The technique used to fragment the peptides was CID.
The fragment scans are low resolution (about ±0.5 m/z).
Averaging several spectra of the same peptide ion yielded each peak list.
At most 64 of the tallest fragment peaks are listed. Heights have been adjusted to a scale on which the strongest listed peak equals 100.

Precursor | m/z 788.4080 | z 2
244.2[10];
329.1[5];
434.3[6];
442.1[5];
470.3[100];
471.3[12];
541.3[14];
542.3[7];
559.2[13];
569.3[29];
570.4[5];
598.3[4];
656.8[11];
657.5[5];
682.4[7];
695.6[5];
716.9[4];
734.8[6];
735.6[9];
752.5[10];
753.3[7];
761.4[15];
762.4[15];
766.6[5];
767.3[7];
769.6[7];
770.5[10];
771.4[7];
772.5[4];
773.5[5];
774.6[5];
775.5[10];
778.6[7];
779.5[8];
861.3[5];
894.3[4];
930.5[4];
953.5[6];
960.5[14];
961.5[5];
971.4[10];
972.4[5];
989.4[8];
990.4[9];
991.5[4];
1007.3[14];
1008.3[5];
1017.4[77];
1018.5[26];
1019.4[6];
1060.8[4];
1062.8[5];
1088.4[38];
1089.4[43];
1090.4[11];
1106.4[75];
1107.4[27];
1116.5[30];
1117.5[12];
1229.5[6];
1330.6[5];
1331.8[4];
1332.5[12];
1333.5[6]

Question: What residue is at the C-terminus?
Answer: K, that is, lysine.

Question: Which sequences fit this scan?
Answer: MNTLVGYDLVPEPK (0.99)

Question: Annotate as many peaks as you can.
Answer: 244.2 is y2, 329.1 is b3-H2O, 442.1 is b4-H2O, 470.3 is y4, 471.3 is y4 13C, 541.3 is b5-H2O, 559.2 is b5, 569.3 is y5, 570.4 is y5 13C, 598.3 is b6-H2O, 656.8 is y12-H2O++, 682.4 is y6, 761.4 is b7-H2O, 894.3 is b8, 960.5 is y8, 961.5 is y8 13C, 989.4 is b9-H2O, 990.4 is b9-NH3, 991.5 is b9-NH3 13C, 1007.3 is b9, 1008.3 is b9 13C, 1017.4 is y9, 1018.5 is y9 13C, 1088.4 is b10-H2O, 1089.4 is b10-NH3, 1090.4 is b10-NH3 13C, 1106.4 is b10, 1107.4 is b10 13C, 1116.5 is y10, 1117.5 is y10 13C, 1229.5 is y11, 1330.6 is y12, 1332.5 is b12, 1333.5 is b12 13C

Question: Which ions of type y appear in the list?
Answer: y2, y4, y5, y6, y8, y9, y10, y11 and y12.